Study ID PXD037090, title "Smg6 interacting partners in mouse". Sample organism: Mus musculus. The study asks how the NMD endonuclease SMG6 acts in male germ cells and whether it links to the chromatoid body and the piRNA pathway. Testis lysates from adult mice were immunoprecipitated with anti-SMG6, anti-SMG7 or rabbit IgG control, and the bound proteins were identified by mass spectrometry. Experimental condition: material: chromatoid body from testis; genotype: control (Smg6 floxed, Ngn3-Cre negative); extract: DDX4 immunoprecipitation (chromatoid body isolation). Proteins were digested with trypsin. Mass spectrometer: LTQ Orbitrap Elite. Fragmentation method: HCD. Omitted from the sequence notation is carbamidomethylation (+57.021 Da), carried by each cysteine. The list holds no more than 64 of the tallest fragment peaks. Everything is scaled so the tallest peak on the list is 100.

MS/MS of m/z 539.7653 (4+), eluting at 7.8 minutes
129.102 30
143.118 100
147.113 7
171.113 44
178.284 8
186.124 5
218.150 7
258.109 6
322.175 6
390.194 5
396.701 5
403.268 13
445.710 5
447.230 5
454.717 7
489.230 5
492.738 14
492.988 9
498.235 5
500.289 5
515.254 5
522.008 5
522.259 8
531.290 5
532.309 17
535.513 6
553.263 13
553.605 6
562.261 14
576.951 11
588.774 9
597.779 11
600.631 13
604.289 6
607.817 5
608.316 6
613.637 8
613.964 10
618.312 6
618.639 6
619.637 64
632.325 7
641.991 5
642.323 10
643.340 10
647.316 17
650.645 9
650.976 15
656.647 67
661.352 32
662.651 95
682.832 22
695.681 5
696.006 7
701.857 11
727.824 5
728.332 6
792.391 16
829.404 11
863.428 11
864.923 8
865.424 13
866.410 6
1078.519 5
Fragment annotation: 147.113 y1, 218.150 y2, 403.268 y4, 532.309 y5, 661.352 y6, 792.391 y7, 396.701 y7²⁺, 863.428 y8, 604.289 y11²⁺, 829.404 y15²⁺, 864.923 y16²⁺, 576.951 y16³⁺, 600.631 y17³⁺, 619.637 y18³⁺, 662.651 y19³⁺, 695.681 y20³⁺, 522.008 y20⁴⁺, 171.113 b2, 1078.519 b11, 647.316 b13²⁺, 682.832 b14²⁺, 129.102 y1-H2O, 643.340 y6-H2O, 322.175 y6-H2O²⁺, 728.332 y13-NH3²⁺, 143.118 a2, 535.513 p-NH3⁴⁺, 186.124 internal GK, 258.109 internal EGA, 522.259 y20⁴⁺ M+1, 865.424 y16²⁺ M+1
Candidates, best first: {"AVEGAAGKQHESQAMEEGKAK": "99%"}
PTMs: none | Molecular formula: C88H146N28O33S | Calculated monoisotopic mass: 2155.0328 Da | Error: -0.3 ppm | Backbone bonds with an ion: 15 of 20 | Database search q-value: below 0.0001 | Protein match: Peptidyl-prolyl cis-trans isomerase FKBP5 (Fkbp5, Q64378) | Location: 433-453 | Species: Mus musculus | Residues whose order the peaks leave open: G7-H10, S12-Q13, G18-K19